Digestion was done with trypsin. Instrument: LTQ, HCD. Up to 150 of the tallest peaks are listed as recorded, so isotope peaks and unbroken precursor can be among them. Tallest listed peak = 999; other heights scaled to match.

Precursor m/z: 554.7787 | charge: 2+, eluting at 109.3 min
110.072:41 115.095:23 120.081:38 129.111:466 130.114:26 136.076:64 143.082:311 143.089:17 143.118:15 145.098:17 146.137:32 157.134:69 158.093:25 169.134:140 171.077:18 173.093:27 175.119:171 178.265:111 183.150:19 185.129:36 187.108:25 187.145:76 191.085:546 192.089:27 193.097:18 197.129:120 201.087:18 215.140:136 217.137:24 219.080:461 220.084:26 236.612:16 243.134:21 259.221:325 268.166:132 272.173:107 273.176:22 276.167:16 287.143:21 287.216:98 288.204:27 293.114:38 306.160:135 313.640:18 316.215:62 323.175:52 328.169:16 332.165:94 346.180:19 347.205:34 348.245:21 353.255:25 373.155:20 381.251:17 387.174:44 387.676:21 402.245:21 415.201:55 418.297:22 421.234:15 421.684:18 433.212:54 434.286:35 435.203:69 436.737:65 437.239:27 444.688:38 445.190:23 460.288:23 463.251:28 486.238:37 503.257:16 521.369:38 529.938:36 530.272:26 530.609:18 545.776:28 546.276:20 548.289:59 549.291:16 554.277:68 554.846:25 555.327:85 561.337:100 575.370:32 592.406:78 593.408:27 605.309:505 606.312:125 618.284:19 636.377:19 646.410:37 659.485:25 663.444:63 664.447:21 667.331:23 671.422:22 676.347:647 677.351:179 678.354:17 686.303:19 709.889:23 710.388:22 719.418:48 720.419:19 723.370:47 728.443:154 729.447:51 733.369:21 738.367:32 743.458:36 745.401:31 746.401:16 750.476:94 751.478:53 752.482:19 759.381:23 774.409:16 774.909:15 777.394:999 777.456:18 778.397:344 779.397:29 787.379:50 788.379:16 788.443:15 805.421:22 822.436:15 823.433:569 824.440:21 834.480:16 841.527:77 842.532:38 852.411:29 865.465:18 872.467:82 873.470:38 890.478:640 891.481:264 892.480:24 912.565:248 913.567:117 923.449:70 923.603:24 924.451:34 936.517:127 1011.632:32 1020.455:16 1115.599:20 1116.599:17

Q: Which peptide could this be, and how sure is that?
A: SMLTAGLEMR (0.99)

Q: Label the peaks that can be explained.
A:
internal TA-CO: 145.098
y_1-NH3: 158.093
internal TA: 173.093
y_1: 175.119
internal LT-CO: 187.145
a_2: 191.085
a_2 isotope: 192.089
internal LT-H2O: 197.129
internal LT: 215.140
b_2: 219.080
b_2 isotope: 220.084
internal LE: 243.134
y_2: 306.160
internal MLT-H2O: 328.169
b_3: 332.165
internal MLT: 346.180
b_4-H2O: 415.201
b_4: 433.212
y_3: 435.203
y_8-H2O++: 436.737
y_8-H2O++ isotope: 437.239
b_5-H2O: 486.238
y_4-H2O: 530.272
prec-H2O++: 545.776
prec-H2O++ isotope: 546.276
y_4: 548.289
y_4 isotope: 549.291
y_5: 605.309
y_5 isotope: 606.312
y_6: 676.347
y_6 isotope: 677.351
y_6 2nd isotope: 678.354
y_7-H2O: 759.381
y_7: 777.394
y_7 isotope: 778.397
y_7 2nd isotope: 779.397
y_8-H2O: 872.467
y_8-H2O isotope: 873.470
y_8: 890.478
y_8 isotope: 891.481
y_8 2nd isotope: 892.480

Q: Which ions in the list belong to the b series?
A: b2, b3 and b4.